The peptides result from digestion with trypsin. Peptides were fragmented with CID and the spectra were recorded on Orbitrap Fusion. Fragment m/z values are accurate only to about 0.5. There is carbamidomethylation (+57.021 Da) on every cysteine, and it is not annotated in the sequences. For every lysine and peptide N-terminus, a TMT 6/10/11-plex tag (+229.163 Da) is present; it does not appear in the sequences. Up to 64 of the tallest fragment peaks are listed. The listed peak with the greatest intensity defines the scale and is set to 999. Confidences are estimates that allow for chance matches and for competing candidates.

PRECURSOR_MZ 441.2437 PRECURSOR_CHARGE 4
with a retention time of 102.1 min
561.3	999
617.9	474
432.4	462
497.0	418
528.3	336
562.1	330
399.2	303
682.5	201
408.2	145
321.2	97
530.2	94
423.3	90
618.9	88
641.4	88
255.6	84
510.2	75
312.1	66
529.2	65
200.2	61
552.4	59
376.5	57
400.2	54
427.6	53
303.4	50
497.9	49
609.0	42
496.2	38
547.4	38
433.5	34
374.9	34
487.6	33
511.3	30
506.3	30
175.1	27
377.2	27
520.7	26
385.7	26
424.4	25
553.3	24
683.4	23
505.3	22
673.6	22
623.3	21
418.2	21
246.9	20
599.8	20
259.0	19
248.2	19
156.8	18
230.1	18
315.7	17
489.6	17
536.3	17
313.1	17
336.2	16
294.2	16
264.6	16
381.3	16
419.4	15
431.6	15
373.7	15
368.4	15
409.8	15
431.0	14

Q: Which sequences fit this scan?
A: FEKEELESHR (99%)

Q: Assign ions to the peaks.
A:
175.1,y1+
399.2,y3+
528.3,y4+
641.4,y5+
321.2,y5++
385.7,y6++
506.3,b2+
432.4,b3++
497.0,b4++
561.3,b5++
617.9,b6++
682.5,b7++
530.2,b9+++
510.2,y4-H2O+
423.3,b3-H2O++
400.2,y3+ 13C
529.2,y4+ 13C

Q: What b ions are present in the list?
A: b2, b3, b4, b5, b6, b7 and b9.

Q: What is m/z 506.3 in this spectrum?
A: The peak at m/z 506.3 belongs to b2+, i.e. the first 2 residues (FE), charge 1+.

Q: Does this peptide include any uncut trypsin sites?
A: Yes, 1: after K3.

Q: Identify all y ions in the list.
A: y1, y3, y4, y5 and y6.